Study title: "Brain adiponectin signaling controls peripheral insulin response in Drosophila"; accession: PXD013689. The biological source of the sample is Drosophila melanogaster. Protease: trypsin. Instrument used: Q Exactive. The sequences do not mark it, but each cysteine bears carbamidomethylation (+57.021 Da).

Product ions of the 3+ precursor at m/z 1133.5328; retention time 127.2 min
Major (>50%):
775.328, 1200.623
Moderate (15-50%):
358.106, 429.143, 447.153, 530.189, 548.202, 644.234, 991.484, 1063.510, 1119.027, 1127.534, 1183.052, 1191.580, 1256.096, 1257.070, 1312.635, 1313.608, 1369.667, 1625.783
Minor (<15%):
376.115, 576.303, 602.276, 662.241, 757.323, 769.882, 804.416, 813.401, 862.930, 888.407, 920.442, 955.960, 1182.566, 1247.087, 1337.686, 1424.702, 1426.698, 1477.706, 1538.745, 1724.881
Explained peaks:
775.33  b7
1200.62  y11
1063.51  y22^2+
429.14  b4-H2O
1256.10  y25^2+
1312.64  y26^2+
1183.05  y24-NH3^2+
530.19  b5-H2O
447.15  b4
358.11  b3-H2O
1625.78  y16
1119.03  y23-NH3^2+
1127.53  y23^2+
548.20  b5
644.23  b6-H2O
1191.58  y24^2+
991.48  y20^2+
576.30  y5
1247.09  y25-H2O^2+
955.96  y19^2+
920.44  y18^2+
1724.88  y17
813.40  y16^2+
804.42  y7
1337.69  y12
662.24  b6
888.41  b8
757.32  b7-H2O
862.93  y17^2+
769.88  y15^2+
1538.75  y15
376.12  b3
1424.70  y13
1182.57  y24-H2O^2+
Peptide call: (+42.01)-MDSATNLLEQQGSAADVSGGSHPAEVEVTTQAR [high, 99%]
Modified residues: acetylation on the N-terminus
Elemental formula: C138H224N42O56S
Theoretical neutral mass: 3397.5692 Da
Intensity explained: 89%
Organism: Drosophila melanogaster